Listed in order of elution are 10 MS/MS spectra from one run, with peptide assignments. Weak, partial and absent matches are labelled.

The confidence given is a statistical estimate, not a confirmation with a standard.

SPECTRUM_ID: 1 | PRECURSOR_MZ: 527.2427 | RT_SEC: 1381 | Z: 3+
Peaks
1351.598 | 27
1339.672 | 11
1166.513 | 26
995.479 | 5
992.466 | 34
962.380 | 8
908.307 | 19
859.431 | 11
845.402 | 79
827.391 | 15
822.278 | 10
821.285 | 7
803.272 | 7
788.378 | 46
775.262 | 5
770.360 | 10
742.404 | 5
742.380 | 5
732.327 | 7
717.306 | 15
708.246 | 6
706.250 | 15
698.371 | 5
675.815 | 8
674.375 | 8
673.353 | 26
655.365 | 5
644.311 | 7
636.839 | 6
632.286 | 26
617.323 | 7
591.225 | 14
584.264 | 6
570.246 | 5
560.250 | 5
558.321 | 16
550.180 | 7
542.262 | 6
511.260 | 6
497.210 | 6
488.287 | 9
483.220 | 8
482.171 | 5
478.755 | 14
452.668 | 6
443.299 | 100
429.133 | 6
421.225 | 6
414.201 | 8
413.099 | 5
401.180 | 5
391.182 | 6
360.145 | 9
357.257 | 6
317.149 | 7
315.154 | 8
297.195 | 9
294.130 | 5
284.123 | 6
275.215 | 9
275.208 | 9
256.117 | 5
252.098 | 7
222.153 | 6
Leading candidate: TQSPC[Propionamide]FGDDDPAKK (99%)
Chemical formula: C66H102N18O25S
Source protein: Secernin-1 (SCRN1, Q12765)
Peaks accounted for:
- 275.208: y2
- 443.299: y4
- 222.153: y4(2+)
- 558.321: y5
- 673.353: y6
- 788.378: y7
- 845.402: y8
- 992.466: y9
- 1166.513: y10
- 632.286: y11(2+)
- 675.815: y12(2+)
- 317.149: b3
- 414.201: b4
- 717.306: b13(2+)
- 770.360: y7-18
- 827.391: y8-18
- 284.123: internal-DPA
- 297.195: internal-PAK
- 591.225: internal-PC[Propionamide]FGD
- 706.250: internal-PC[Propionamide]FGDD

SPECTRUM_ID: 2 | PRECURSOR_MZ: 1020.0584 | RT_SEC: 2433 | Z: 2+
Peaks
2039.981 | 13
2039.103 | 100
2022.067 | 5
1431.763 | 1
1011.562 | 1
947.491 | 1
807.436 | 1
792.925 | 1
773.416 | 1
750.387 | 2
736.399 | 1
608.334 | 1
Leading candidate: VVQQGTHQQLLAQGGLYAK (90%)
Chemical formula: C90H147N27O27
Source protein: ABC-type oligopeptide transporter ABCB9 (ABCB9, Q9NP78)
Peaks accounted for:
- 608.334: y6
- 736.399: y7
- 807.436: y8
- 792.925: y15(2+)
- 750.387: b7
- 1431.763: b13
- 773.416: b15(2+)
- 2039.103: precursor

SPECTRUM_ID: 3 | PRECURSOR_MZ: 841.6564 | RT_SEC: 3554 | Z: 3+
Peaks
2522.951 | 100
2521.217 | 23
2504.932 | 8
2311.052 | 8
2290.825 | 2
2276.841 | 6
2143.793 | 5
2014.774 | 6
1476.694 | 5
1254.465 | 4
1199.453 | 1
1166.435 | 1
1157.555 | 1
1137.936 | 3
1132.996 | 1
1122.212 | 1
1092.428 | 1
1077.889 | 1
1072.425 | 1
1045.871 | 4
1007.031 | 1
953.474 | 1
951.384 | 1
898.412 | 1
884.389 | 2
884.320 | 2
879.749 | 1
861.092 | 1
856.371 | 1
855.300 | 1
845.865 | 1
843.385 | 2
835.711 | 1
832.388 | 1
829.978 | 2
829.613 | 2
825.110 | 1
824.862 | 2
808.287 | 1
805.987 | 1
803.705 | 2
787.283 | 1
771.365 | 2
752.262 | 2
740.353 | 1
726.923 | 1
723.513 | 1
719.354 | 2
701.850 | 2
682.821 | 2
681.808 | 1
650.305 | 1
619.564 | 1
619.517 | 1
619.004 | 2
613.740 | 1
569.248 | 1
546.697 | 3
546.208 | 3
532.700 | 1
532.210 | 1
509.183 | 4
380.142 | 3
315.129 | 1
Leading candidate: [Gln->pyro-Glu]-QHMENEMAHYAC[Propionamide]DC[Propionamide]WDAESK (90%)
Chemical formula: C104H147N29O37S4
Source protein: Glycine--tRNA ligase (GARS1, P41250)
Peaks accounted for:
- 2014.774: y16
- 2143.793: y17
- 1072.425: y17(2+)
- 1137.936: y18(2+)
- 380.142: b3
- 509.183: b4
- 752.262: b6
- 546.208: b9(2+)
- 1254.465: b10
- 2522.951: precursor

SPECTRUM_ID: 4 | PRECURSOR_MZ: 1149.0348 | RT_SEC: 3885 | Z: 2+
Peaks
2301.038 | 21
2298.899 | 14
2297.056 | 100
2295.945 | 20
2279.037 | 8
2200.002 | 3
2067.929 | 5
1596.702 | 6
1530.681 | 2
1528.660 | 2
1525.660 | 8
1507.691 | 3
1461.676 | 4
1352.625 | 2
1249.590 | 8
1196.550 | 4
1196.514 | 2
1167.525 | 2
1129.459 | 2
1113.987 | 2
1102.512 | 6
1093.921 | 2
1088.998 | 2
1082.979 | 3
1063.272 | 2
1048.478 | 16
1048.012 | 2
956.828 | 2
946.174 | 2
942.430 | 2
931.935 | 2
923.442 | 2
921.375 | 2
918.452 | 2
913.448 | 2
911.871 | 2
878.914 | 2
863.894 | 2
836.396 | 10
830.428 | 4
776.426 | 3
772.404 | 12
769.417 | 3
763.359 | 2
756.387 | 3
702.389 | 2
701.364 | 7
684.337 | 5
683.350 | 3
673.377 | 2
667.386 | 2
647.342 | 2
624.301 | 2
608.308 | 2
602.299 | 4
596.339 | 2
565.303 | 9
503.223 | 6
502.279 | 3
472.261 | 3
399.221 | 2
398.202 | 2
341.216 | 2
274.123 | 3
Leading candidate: TQC[Propionamide]VVVAGSDAFPDPC[Propionamide]PGTYK (90%)
Chemical formula: C100H153N25O33S2
Source protein: Adhesion G protein-coupled receptor L1 (ADGRL1, O94910)
Peaks accounted for:
- 565.303: y5
- 836.396: y7
- 1048.478: y9
- 1525.660: y14
- 1596.702: y15
- 2067.929: y19
- 503.223: b4
- 602.299: b5
- 701.364: b6
- 772.404: b7
- 1102.512: b11
- 1249.590: b12
- 1461.676: b14
- 683.350: b6-18
- 684.337: b6-17
- 2297.056: precursor
- 472.261: internal-C[Propionamide]VVV

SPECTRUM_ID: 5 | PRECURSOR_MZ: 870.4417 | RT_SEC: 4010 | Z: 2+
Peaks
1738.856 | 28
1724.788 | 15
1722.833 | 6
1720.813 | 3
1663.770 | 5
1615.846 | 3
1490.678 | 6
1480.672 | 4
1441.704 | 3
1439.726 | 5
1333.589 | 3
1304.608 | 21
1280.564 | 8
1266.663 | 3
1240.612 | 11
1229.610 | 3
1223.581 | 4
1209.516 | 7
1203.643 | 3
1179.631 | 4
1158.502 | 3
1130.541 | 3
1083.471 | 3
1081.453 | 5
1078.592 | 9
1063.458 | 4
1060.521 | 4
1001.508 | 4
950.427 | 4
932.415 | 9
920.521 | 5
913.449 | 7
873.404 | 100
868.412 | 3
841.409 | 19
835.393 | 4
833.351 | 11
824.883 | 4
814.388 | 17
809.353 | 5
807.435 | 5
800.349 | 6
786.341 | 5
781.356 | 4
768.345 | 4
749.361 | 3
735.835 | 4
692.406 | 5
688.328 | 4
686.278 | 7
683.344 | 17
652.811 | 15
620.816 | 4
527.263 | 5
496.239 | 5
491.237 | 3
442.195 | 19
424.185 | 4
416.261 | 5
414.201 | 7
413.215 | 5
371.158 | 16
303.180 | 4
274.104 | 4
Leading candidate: VAEC[Propionamide]STGTLDYILQR (90%)
Chemical formula: C74H122N20O26S
Source protein: Alpha-ketoglutarate-dependent dioxygenase FTO (FTO, Q9C0B1)
Peaks accounted for:
- 303.180: y2
- 416.261: y3
- 692.406: y5
- 807.435: y6
- 920.521: y7
- 1078.592: y9
- 1179.631: y10
- 1266.663: y11

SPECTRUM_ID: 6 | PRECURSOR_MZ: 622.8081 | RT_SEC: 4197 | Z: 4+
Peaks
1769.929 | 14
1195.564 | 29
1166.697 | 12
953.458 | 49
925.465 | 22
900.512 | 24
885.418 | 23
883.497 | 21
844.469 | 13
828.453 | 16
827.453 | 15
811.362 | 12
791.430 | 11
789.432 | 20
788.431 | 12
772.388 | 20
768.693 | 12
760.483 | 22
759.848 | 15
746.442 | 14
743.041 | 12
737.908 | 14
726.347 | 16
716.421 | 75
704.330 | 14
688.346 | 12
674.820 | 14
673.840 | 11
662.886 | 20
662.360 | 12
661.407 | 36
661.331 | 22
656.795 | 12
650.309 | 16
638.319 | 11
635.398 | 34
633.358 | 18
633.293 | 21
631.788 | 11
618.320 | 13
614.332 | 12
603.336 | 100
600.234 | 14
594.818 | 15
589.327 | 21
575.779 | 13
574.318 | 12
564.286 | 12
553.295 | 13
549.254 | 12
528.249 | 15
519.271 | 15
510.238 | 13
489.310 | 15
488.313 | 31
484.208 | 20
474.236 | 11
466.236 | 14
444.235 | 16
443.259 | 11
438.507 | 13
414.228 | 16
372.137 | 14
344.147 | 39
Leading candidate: AC[Propionamide]VVHGSDLKDMTSEQLDDILK (90%)
Chemical formula: C104H174N28O38S2
Source protein: Sodium/potassium-transporting ATPase subunit alpha-1 (ATP1A1, P05023)
Peaks accounted for:
- 488.313: y4
- 603.336: y5
- 716.421: y6
- 844.469: y7
- 704.330: y12(2+)
- 444.235: b4
- 638.319: b6
- 953.458: b9
- 827.453: y7-17
- 414.228: y7-17(2+)
- 925.465: a9
- 344.147: internal-LDD
- 828.453: y7-17 isotope

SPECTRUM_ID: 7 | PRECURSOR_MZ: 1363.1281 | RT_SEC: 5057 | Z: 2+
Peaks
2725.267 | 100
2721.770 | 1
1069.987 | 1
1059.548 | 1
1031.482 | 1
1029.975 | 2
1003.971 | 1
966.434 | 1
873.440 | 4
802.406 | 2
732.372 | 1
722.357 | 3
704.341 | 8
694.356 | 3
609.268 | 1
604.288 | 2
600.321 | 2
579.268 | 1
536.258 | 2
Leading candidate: FIC[Propionamide]TSVPVDADMC[Propionamide]AASVAAGGAEELR (60%)
Peaks accounted for:
- 802.406: y8
- 873.440: y9
- 1059.548: y11
- 536.258: b4
- 722.357: b6
- 704.341: b6-18
- 2725.267: precursor

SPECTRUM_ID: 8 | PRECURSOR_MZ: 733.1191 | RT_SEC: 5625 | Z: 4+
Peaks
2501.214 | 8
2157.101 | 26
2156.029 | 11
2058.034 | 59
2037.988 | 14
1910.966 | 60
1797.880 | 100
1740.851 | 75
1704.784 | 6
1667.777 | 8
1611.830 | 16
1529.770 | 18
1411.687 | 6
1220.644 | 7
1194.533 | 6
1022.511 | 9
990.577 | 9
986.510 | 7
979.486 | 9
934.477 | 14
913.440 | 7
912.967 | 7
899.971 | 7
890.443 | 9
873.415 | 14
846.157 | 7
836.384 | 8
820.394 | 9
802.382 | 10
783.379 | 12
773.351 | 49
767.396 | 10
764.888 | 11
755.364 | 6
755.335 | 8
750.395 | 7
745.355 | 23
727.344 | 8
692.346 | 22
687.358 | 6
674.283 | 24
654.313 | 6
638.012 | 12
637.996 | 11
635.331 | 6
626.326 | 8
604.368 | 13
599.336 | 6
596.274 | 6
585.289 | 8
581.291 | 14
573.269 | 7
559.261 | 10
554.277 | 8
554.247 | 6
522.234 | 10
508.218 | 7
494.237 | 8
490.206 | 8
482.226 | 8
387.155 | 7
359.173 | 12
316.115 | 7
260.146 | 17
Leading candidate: C[Propionamide]LAAEDVVFIGPDTHAIQAMGDKIESK (90%)
Chemical formula: C127H205N33O42S2
Source protein: Propionyl-CoA carboxylase alpha chain, mitochondrial (PCCA, P05165)
Peaks accounted for:
- 604.368: y5
- 764.888: y14(2+)
- 1740.851: y16
- 1797.880: y17
- 1910.966: y18
- 2058.034: y19
- 2157.101: y20
- 359.173: b3
- 674.283: b6
- 773.351: b7
- 820.394: b15(2+)
- 755.335: b7-18
- 260.146: a2
- 745.355: a7
- 316.115: internal-AED
- 522.234: internal-PDTHA

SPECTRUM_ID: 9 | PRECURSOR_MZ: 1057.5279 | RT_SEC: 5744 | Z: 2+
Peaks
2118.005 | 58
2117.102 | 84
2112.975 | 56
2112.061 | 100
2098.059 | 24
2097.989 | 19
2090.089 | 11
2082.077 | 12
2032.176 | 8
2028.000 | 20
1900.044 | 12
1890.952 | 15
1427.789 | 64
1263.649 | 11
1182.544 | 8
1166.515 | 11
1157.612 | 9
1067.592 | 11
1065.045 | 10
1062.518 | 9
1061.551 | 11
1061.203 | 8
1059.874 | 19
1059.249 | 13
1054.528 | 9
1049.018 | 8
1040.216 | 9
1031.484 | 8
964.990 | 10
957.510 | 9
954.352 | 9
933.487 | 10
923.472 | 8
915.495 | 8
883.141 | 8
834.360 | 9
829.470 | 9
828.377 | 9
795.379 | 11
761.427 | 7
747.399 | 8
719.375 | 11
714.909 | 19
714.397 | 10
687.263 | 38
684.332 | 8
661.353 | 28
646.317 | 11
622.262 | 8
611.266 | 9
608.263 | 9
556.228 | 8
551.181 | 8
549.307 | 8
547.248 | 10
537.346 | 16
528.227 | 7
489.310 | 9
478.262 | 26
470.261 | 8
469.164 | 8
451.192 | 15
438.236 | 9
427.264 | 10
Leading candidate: AFC[Propionamide]YMPAGDAQLLLAPSFK (60%)
Peaks accounted for:
- 478.262: y4
- 549.307: y5
- 1427.789: y14
- 714.397: y14(2+)
- 556.228: b4
- 687.263: b5
- 528.227: a4
- 1049.018: precursor-17(2+)

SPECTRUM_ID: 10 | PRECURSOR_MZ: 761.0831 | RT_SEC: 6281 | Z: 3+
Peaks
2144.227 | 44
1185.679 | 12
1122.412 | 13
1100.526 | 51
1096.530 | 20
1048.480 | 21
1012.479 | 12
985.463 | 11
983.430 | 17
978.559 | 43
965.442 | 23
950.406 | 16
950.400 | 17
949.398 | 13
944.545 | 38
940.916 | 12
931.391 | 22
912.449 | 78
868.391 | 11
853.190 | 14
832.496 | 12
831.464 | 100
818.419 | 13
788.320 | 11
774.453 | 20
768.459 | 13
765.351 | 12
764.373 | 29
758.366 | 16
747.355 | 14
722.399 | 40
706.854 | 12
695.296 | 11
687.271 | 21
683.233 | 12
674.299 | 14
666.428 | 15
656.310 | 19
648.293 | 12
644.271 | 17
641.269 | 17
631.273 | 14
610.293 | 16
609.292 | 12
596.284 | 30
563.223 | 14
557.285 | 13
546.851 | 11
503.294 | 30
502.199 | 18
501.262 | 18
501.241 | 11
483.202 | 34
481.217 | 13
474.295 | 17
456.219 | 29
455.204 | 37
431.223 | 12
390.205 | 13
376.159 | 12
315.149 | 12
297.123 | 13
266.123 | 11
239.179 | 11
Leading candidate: [Gln->pyro-Glu]-QANWLSVSNIIQLGGTIIGSAR (90%)
Chemical formula: C101H165N29O31
Source protein: ATP-dependent 6-phosphofructokinase, liver type (PFKL, P17858)
Peaks accounted for:
- 390.205: y4
- 503.294: y5
- 774.453: y8
- 831.464: y9
- 944.545: y10
- 1185.679: y12
- 297.123: b3
- 483.202: b4
- 596.284: b5
- 1096.530: b10
- 764.373: b7-18
- 765.351: b7-17
- 965.442: b9-18
- 455.204: a4
- 501.241: internal-NWLS

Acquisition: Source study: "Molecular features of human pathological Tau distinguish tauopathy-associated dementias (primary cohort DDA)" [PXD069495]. Sample organism: Homo sapiens. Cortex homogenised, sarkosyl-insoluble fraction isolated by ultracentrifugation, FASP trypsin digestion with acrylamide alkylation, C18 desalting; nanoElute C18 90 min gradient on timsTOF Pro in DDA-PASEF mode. Sample details: material: cerebral cortex; clinical group: Alzheimer disease; extract: sarkosyl-insoluble fraction. Peptides were produced with trypsin as the protease. The instrument was timsTOF Pro.